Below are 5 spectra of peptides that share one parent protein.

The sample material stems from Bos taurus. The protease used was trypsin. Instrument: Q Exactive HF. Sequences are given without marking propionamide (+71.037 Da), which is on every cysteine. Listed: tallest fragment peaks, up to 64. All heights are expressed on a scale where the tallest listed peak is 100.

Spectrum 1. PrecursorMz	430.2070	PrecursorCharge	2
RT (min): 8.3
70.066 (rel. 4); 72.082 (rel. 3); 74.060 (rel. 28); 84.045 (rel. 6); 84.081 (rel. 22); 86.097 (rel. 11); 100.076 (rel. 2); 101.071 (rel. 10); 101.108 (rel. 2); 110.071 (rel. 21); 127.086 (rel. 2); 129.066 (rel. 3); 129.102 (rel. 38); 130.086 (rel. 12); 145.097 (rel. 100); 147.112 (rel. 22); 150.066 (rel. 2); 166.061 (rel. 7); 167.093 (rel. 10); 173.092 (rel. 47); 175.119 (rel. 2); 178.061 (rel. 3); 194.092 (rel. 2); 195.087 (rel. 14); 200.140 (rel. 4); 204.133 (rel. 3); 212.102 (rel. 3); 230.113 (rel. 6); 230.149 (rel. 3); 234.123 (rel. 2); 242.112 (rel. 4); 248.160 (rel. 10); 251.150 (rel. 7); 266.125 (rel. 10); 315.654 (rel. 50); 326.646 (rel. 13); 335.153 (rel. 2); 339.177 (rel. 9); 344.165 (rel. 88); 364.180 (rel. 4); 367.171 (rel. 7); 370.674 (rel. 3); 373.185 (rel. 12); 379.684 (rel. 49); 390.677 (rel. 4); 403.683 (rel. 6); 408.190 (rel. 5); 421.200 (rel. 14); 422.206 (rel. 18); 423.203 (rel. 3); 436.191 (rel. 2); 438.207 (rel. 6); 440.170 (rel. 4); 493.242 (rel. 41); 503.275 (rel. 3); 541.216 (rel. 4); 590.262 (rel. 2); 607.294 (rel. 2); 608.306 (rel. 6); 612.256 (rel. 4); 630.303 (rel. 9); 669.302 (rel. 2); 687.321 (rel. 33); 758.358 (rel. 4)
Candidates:
1. TAGHACTK, probability 99%
Peaks accounted for: [(74.060, "a1"), (84.081, "imm. K-NH3"), (101.071, "int(AG-CO)"), (101.108, "imm. K"), (110.071, "imm. H"), (129.066, "int(AG)"), (129.102, "y1-H2O"), (130.086, "y1-NH3"), (145.097, "a2"), (147.112, "y1"), (167.093, "int(GH-CO)"), (173.092, "b2"), (195.087, "int(GH)"), (212.102, "b3-H2O"), (230.113, "b3"), (230.149, "y2-H2O"), (248.160, "y2"), (266.125, "int(AGH)"), (315.654, "y5^2"), (339.177, "a4"), (344.165, "y6^2"), (367.171, "b4"), (370.674, "y7-H2O^2"), (379.684, "y7^2"), (421.200, "precursor-H2O^2"), (422.206, "y3"), (438.207, "b5"), (440.170, "int(GHAC)"), (493.242, "y4"), (612.256, "b6"), (630.303, "y5"), (687.321, "y6"), (758.358, "y7")]

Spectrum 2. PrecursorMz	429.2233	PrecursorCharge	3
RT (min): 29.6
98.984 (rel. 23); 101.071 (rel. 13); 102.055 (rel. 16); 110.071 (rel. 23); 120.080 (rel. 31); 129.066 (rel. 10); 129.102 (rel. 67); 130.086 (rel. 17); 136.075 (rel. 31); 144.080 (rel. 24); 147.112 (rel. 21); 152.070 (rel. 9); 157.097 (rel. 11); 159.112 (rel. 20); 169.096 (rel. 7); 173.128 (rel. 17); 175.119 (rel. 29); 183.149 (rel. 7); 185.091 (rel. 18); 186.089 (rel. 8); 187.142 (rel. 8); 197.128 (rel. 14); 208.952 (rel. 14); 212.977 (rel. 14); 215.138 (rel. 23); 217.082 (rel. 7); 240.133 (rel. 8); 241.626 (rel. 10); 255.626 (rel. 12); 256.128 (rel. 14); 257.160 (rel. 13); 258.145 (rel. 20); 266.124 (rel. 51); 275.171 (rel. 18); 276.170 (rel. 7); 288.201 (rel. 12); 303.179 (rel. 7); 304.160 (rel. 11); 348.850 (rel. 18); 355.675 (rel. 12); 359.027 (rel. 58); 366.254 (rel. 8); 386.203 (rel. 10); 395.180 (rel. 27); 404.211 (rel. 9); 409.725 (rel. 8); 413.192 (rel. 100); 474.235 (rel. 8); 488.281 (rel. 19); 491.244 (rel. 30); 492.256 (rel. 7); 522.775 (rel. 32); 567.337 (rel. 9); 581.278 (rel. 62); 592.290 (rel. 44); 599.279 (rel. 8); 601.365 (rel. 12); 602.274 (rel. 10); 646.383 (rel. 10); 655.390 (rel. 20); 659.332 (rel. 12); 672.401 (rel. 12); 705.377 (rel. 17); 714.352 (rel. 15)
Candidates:
1. HQFPALTSEQK, probability 99%
Peaks accounted for: [(101.071, "imm. Q"), (102.055, "imm. E"), (110.071, "imm. H"), (120.080, "imm. F"), (129.102, "y1-H2O"), (130.086, "y1-NH3"), (147.112, "y1"), (255.626, "b4^2"), (257.160, "y2-H2O"), (258.145, "y2-NH3"), (266.124, "b2"), (275.171, "y2"), (386.203, "y3-H2O"), (395.180, "b3-H2O"), (404.211, "y3"), (413.192, "b3"), (491.244, "y4"), (581.278, "b5"), (592.290, "y5"), (705.377, "y6")]

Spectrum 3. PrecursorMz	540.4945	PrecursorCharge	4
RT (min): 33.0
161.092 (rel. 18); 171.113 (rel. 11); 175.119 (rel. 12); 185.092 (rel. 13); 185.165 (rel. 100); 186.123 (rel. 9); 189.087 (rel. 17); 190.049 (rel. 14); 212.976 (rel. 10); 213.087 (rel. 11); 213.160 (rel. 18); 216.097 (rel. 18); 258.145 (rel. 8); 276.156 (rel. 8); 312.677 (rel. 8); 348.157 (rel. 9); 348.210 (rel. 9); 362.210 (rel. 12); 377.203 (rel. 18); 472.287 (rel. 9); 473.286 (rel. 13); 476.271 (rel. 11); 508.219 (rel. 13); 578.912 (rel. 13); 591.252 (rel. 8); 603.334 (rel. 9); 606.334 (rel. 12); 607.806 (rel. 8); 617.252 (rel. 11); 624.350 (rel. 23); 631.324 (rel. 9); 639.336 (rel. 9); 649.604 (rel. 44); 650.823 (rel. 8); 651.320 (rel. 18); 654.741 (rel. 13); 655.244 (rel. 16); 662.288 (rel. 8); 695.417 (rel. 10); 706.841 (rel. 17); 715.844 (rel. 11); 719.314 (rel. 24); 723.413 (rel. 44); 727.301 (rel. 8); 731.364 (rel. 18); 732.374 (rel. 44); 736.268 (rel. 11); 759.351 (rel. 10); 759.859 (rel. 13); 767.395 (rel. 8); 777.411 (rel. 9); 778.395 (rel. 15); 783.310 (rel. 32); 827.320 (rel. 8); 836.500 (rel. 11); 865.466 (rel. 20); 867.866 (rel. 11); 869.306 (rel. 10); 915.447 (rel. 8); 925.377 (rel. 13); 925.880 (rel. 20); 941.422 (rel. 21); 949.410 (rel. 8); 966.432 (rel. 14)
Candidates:
1. VIPDGSHDMEHCQYVTEK, probability 99%
Peaks accounted for: [(185.165, "a2"), (213.160, "b2"), (258.145, "y2-H2O"), (276.156, "y2"), (377.203, "y3"), (476.271, "y4"), (578.912, "y14^3"), (617.252, "y15^3"), (639.336, "y5"), (649.604, "y16^3"), (727.301, "y11^2"), (767.395, "y6"), (867.866, "y14^2"), (925.377, "y15^2"), (925.880, "y15^2 13C")]

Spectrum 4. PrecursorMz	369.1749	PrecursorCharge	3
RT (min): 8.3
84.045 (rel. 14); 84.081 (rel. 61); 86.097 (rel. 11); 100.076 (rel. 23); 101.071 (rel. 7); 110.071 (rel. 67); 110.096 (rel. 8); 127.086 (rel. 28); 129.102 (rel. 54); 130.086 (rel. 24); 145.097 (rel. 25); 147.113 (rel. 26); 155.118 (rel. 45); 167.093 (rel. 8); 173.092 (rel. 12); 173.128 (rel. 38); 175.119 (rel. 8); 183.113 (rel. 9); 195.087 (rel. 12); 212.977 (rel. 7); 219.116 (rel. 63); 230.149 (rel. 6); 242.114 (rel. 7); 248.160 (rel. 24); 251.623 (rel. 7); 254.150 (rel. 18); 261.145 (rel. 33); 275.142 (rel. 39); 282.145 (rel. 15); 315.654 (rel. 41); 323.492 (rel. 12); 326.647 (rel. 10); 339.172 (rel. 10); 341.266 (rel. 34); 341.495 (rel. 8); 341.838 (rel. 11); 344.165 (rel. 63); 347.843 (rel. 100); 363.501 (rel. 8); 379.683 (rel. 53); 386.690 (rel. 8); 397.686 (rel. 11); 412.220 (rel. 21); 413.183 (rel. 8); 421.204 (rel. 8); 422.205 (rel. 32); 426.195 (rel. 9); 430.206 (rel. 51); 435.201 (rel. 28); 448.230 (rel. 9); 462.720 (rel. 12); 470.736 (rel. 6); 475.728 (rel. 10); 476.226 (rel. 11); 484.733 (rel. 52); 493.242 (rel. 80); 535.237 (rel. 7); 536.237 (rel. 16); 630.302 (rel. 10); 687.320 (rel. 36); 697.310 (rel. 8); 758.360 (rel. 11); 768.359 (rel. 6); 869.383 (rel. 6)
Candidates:
1. M(ox)VTAGHACTK, probability 99%
Peaks accounted for: [(84.081, "imm. K-NH3"), (110.071, "imm. H"), (129.102, "y1-H2O"), (130.086, "y1-NH3"), (145.097, "int(TA-CO)"), (147.113, "y1"), (167.093, "int(GH-CO)"), (173.092, "int(TA)"), (183.113, "b2-CH4SO"), (195.087, "int(GH)"), (219.116, "a2"), (230.149, "y2-H2O"), (248.160, "y2"), (315.654, "y5^2"), (344.165, "y6^2"), (347.843, "precursor-CH4SO^3"), (363.501, "precursor-NH3^3"), (379.683, "y7^2"), (412.220, "b5-CH4SO"), (421.204, "y8-H2O^2"), (422.205, "y3"), (430.206, "y8^2"), (470.736, "y9-H2O^2"), (493.242, "y4"), (630.302, "y5"), (687.320, "y6"), (758.360, "y7")]

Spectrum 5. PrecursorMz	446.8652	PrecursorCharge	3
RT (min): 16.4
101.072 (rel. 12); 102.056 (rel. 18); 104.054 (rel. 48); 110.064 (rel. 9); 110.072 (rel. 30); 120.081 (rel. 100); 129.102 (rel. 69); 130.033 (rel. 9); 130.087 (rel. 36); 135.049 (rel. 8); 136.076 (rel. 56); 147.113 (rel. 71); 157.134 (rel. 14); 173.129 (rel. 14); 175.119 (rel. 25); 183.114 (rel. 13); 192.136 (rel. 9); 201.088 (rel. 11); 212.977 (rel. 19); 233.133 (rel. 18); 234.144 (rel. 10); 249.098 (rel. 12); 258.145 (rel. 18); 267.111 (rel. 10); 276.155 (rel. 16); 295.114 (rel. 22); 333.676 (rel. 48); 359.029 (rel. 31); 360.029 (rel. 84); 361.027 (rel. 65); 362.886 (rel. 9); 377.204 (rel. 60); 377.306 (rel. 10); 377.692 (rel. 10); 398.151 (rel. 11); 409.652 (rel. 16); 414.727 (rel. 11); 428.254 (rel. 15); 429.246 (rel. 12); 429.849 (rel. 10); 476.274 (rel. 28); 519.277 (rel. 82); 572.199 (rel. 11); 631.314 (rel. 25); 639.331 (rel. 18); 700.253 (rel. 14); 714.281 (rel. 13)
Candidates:
1. MEHCQYVTEK, probability 99%
Peaks accounted for: [(101.072, "imm. Q"), (102.056, "imm. E"), (104.054, "imm. M"), (110.072, "imm. H"), (129.102, "y1-H2O"), (130.087, "y1-NH3"), (136.076, "imm. Y"), (147.113, "y1"), (258.145, "y2-H2O"), (276.155, "y2"), (377.204, "y3"), (398.151, "b3"), (476.274, "y4"), (572.199, "b4"), (639.331, "y5"), (700.253, "b5")]

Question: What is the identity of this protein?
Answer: Fructose-bisphosphate aldolase B (ALDOB, Q3T0S5).

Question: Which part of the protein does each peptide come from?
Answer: HQFPALTSEQK (3-13), VIPDGSHDMEHCQYVTEK (191-208), MEHCQYVTEK (199-208), MVTAGHACTK (233-242), TAGHACTK (235-242).

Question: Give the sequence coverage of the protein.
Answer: 11% coverage, from 39 of 364 residues.